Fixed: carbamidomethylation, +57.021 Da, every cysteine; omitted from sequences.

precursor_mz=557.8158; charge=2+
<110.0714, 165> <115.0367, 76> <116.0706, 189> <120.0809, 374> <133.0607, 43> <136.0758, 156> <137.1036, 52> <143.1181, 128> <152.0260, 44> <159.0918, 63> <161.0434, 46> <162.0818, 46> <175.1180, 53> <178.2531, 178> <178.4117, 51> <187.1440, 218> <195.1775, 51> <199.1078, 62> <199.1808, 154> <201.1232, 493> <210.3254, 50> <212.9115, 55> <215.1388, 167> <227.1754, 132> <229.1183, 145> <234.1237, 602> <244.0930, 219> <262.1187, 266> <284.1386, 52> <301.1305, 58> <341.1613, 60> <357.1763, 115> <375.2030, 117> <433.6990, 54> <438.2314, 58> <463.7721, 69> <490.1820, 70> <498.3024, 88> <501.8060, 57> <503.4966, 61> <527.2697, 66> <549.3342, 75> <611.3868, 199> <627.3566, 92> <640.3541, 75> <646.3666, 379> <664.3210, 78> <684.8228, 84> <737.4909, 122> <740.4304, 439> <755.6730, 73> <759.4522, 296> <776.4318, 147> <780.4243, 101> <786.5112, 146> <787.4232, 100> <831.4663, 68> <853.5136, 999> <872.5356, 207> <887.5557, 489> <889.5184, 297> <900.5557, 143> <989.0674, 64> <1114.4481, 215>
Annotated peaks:
- y7, 853.5136
- a2, 234.1237
- y6, 740.4304
- immonium F, 120.0809
- b2, 262.1187
- y5, 611.3868
- b3, 375.2030
- y4, 498.3024
Shortlist:
1. NFLELTELK[Label:13C(6)15N(2)] (prob. 0.95)
Calculated mass: 1113.6161 Da
Precursor mass error: +0.8 ppm
Share of listed intensity explained: 31%
From protein: V-type proton ATPase 116 kDa subunit a 1 (ATP6V0A1, Q93050)

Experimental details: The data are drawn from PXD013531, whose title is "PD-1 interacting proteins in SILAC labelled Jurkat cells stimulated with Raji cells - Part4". The origin of the sample is Homo sapiens. The protein sample was treated with trypsin for digestion. The mass spectrometer was Orbitrap Fusion Lumos. The software merged each recognised isotope cluster into one peak at charge 1.